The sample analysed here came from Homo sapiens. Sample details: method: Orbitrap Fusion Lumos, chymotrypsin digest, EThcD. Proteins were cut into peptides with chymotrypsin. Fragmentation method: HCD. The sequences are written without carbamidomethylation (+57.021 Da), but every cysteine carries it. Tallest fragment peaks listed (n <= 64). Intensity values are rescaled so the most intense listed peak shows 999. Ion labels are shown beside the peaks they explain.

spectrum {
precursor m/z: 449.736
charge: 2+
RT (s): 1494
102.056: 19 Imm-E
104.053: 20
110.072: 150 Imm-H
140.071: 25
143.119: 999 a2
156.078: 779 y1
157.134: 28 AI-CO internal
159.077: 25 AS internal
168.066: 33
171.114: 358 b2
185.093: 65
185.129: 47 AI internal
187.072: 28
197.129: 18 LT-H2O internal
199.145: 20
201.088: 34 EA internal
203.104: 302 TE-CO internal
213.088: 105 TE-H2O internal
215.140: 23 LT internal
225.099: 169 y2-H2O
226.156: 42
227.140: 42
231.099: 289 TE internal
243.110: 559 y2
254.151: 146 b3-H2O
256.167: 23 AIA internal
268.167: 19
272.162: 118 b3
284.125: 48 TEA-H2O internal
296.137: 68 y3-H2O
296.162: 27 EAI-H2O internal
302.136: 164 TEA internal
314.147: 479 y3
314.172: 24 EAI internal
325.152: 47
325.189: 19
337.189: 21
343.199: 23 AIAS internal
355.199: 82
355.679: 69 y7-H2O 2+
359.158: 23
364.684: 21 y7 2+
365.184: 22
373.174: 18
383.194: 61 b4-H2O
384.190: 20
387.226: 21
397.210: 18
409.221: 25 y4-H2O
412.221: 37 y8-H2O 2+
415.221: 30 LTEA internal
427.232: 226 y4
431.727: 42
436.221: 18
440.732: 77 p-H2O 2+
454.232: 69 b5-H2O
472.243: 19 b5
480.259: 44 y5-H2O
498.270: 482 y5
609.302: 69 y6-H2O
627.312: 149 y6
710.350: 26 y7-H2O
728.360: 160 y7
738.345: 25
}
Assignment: GLTEAIASH
Match confidence: almost certain
Formula: C38H63N11O14; Bonds covered: 7 of 8; Order not shown by the fragments: G1-L2